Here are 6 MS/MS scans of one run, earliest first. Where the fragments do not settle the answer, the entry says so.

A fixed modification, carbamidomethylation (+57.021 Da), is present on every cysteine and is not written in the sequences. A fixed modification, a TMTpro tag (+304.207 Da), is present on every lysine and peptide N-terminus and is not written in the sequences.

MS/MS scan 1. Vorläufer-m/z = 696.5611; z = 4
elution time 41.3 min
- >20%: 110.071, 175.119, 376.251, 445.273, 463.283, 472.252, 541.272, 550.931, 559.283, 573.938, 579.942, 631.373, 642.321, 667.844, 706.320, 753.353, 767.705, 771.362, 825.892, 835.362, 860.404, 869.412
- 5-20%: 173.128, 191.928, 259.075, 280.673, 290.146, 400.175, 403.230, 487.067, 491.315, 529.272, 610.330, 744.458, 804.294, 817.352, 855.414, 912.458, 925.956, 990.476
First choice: ASPALGSGHHDGSGDSLEM[+15.9949]SS[+79.9663]LDR
Chance of being right: 95%
Backbone bonds with an ion: 13 of 23
Order taken from the database: P3-A4, G6-H10, G12-D15, M19-S21
Peak identities: y1 at 175.119; y2 at 290.146; y3 at 403.230; y6 at 804.294; b1 at 376.251; b2 at 463.283; b4 at 631.373; b5 at 744.458; b10++ at 610.330; b11++ at 667.844; b15++ at 825.892; b15+++ at 550.931; b16++ at 869.412; b16+++ at 579.942; b17++ at 925.956; b18++ at 990.476; y4-H3PO4 at 472.252; y5-H3PO4 at 559.283; y6-H3PO4 at 706.320; y7-H3PO4 at 835.362; b2-H2O at 445.273; b16-H2O++ at 860.404; imm H at 110.071

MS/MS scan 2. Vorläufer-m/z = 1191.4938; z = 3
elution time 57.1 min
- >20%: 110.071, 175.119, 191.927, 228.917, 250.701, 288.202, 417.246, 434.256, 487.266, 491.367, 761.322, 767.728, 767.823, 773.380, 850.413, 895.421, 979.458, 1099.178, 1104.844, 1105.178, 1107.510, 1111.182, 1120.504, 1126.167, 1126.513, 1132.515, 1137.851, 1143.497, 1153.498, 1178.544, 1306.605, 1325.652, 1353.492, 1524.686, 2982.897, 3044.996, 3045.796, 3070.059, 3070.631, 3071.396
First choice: ETEGEEQAQYM[+15.9949]HVGSCQHLS[+79.9663]S[+79.9663]SAEELR
Chance of being right: 35%
Alternative assignments: ETEGEEQAQYM[+15.9949]HVGSCQHLS[+79.9663]SS[+79.9663]AEELR (confidence 30%); ETEGEEQAQYM[+15.9949]HVGS[+79.9663]CQHLSS[+79.9663]SAEELR (confidence 5%); other (confidence 30%)
Peak identities (best match): y1 at 175.119; y2 at 288.202; y3 at 417.246; b1 at 434.256; b5 at 850.413; b6 at 979.458; b7 at 1107.510; b8 at 1178.544; b9 at 1306.605; y7-H3PO4 at 773.380; imm H at 110.071

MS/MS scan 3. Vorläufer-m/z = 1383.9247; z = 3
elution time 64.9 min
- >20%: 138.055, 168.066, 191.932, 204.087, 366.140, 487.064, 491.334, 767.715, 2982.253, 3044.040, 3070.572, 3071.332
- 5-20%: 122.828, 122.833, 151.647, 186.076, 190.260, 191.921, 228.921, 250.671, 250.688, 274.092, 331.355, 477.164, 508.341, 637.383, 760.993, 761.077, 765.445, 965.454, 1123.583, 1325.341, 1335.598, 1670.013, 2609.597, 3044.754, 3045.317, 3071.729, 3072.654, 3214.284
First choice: EGGGDSSASS[+79.9663]PTEEEQEQGEMSACSDEGTAQEGK
Chance of being right: 40%
Alternative assignments: EGGGDSSAS[+79.9663]SPTEEEQEQGEMSACSDEGTAQEGK (confidence 10%); other (confidence 50%)
Peak identities (best match): y2 at 508.341; y3 at 637.383; y4 at 765.445; y8 at 1123.583; b8 at 965.454

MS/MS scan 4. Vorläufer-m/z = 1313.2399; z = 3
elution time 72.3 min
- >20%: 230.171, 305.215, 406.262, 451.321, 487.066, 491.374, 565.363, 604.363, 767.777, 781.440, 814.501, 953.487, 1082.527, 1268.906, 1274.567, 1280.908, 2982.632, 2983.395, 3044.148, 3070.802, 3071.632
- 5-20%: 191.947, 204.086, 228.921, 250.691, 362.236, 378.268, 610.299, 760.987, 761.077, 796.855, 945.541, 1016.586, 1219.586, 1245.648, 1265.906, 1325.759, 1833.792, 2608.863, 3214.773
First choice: TPTPLMANDSTETS[+79.9663]EAGEEEEDHEGDSENK
Chance of being right: 30%
Alternative assignments: TPTPLMANDS[+79.9663]TETSEAGEEEEDHEGDSENK (confidence 25%); TPTPLMANDST[+79.9663]ETSEAGEEEEDHEGDSENK (confidence 15%); TPTPLMANDSTET[+79.9663]SEAGEEEEDHEGDSENK (confidence 15%)
Peak identities (best match): y1 at 451.321; y2 at 565.363; y4 at 781.440; y6 at 953.487; y7 at 1082.527; y8 at 1219.586; y8++ at 610.299; y11++ at 796.855; b1 at 406.262; b3 at 604.363; b5 at 814.501; b6 at 945.541; b7 at 1016.586; b9 at 1245.648; a1 at 378.268; cleaved tag at 305.215

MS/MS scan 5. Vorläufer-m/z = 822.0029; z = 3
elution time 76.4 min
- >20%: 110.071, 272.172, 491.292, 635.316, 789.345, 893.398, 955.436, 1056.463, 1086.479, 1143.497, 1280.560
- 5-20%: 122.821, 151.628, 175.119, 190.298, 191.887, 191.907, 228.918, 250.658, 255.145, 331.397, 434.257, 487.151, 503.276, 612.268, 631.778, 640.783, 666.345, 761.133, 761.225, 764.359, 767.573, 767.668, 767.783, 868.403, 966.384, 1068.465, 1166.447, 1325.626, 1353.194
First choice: ES[+79.9663]YSDSMHSYEEFSEPR
Chance of being right: 75%
Alternative assignments: ESYS[+79.9663]DSMHSYEEFSEPR (confidence 25%)
Peak identities (best match): y1 at 175.119; y2 at 272.172; y5 at 635.316; y6 at 764.359; y7 at 893.398; y8 at 1056.463; y9 at 1143.497; y10 at 1280.560; y10++ at 640.783; b1 at 434.257; b5 at 966.384; y2-NH3 at 255.145; y10-H2O++ at 631.778; b2-H3PO4 at 503.276; b3-H3PO4 at 666.345; b5-H3PO4 at 868.403; b6-H3PO4 at 955.436; b7-H3PO4 at 1086.479; b7-H2O at 1166.447; b8-H3PO4++ at 612.268; parent-H3PO4+++ at 789.345; imm H at 110.071

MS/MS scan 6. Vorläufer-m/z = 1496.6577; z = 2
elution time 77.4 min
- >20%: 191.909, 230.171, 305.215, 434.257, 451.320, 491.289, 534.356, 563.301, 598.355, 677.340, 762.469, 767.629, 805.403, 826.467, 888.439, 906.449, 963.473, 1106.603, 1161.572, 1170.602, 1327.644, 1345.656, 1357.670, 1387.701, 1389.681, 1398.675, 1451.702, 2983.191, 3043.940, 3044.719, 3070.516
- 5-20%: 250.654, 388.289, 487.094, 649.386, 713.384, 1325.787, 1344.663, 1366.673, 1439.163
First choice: EENQTGPTTT[+79.9663]PS[+79.9663]DTQDLDM[+15.9949]K
Chance of being right: 85%
Alternative assignments: EENQTGPTT[+79.9663]TPS[+79.9663]DTQDLDM[+15.9949]K (confidence 10%)
Backbone bonds with an ion: 12 of 19
Order taken from the database: P7-T8, T9-D13, T14-D16
Peak identities (best match): y1 at 451.320; y2 at 598.355; y3 at 713.384; y4 at 826.467; y7 at 1170.602; b1 at 434.257; b2 at 563.301; b3 at 677.340; b4 at 805.403; b5 at 906.449; b6 at 963.473; b8 at 1161.572; y2-CH4SO at 534.356; y3-CH4SO at 649.386; y4-CH4SO at 762.469; y7-CH4SO at 1106.603; y10-H3PO4 at 1451.702; b5-H2O at 888.439; b10-H3PO4 at 1345.656; cleaved tag at 305.215

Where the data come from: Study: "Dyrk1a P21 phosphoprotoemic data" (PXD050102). organism=Mus musculus. Sample conditions: material: whole brain; time: postnatal day 21; extract: phosphopeptide immunoaffinity enrichment. The digesting enzyme was trypsin. Setup: Orbitrap Fusion, HCD.